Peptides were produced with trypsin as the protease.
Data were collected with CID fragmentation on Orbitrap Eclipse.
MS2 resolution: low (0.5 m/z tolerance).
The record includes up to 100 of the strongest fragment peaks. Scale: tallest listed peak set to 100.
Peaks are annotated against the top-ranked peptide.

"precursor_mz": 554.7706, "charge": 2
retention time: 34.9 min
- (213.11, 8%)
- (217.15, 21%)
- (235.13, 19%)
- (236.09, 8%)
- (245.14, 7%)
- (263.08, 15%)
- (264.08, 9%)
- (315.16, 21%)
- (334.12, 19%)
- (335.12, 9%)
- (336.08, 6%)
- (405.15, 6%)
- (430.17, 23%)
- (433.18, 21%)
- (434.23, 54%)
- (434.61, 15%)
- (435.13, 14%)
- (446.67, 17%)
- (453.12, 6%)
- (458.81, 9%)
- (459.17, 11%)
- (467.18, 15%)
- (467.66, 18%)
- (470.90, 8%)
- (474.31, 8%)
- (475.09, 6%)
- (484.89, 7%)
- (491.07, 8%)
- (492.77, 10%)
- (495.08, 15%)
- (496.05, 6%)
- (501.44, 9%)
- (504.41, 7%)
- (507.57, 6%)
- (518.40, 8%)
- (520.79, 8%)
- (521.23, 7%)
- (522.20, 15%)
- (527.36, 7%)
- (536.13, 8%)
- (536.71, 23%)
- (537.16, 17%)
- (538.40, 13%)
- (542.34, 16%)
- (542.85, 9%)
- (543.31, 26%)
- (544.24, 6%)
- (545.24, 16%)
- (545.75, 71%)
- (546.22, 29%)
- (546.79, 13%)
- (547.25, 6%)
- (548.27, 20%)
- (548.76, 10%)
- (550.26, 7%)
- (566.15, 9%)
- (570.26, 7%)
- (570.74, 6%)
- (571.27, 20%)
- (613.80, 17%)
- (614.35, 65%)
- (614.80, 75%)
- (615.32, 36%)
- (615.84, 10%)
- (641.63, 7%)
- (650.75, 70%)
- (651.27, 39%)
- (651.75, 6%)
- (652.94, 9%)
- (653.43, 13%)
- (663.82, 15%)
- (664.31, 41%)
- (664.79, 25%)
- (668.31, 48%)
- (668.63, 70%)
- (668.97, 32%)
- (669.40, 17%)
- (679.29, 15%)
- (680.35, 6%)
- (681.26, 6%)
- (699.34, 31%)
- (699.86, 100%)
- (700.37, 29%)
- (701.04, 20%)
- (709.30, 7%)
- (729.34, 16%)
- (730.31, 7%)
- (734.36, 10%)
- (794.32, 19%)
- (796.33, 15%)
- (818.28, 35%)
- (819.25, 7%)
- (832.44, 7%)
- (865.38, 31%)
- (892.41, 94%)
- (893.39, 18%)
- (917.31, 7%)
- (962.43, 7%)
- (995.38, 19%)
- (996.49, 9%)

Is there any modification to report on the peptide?
No, there is none to report.

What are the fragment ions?
y(3) 315.16, y(4) 430.17, y(5) 543.31, y(6) 614.35, y(7) 729.34, y(8) 892.41, y(8)(2+) 446.67, y(9) 995.38, b(2) 217.15, b(4) 495.08, b(5) 566.15, b(6) 679.29, b(7) 794.32, b(9) 962.43, b(5)-H2O 548.27, a(4) 467.18, p-H2O(2+) 545.75, b(4)+i 496.05, y(5)+i 544.24, b(6)+i 680.35, y(7)+i 730.31, y(8)+i 893.39, y(9)+i 996.49

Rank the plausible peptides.
ICYDALDPAK
Estimated probability: 0.99
Also possible: -

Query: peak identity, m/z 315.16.
The peak at m/z 315.16 is the ion y(3), which here means the last 3 residues (PAK), charge 1+.

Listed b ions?
b2, b4, b5, b6, b7 and b9.

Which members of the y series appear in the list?
y3, y4, y5, y6, y7, y8 and y9.